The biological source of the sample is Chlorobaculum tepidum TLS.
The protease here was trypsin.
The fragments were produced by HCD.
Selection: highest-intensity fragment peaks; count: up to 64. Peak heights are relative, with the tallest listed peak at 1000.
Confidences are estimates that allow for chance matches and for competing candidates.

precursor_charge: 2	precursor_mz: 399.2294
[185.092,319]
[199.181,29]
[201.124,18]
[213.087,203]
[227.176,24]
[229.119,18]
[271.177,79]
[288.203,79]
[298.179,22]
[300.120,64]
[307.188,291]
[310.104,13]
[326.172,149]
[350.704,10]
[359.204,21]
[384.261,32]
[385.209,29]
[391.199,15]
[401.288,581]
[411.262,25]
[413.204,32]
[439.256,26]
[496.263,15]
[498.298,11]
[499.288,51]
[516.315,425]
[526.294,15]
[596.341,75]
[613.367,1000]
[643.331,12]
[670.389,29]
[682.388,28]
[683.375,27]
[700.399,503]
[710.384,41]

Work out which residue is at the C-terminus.
That is arginine (R).

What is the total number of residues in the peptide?
Residue count: 7.

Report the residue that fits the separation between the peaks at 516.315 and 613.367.
The match is proline (P): gap 97.052, residue mass 97.053.

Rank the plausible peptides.
PSPDILR
How sure: firm, 99%

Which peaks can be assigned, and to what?
613.367 [y5] | 401.288 [y3] | 700.399 [y6] | 516.315 [y4] | 185.092 [b2] | 307.188 [y5(2+)] | 213.087 [internal-PD] | 326.172 [internal-PDI] | 271.177 [y2-NH3] | 288.203 [y2] | 596.341 [y5-NH3] | 300.120 [internal-SPD] | 499.288 [y4-NH3] | 384.261 [y3-NH3] | 413.204 [internal-SPDI] | 199.181 [internal-IL-CO] | 682.388 [y6-H2O] | 683.375 [y6-NH3] | 439.256 [internal-PDIL] | 227.176 [internal-IL] | 298.179 [y5-H2O(2+)] | 229.119 [internal-DI] | 201.124 [internal-DI-CO] | 350.704 [y6(2+)]

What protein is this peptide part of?
Putative ABC transporter ATP-binding protein CT0391 (CT0391, Q8KFD6), residues 2 to 8.

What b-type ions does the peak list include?
b2.

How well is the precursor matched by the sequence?
The theoretical m/z is 399.2294, which gives an error of -0.1 ppm.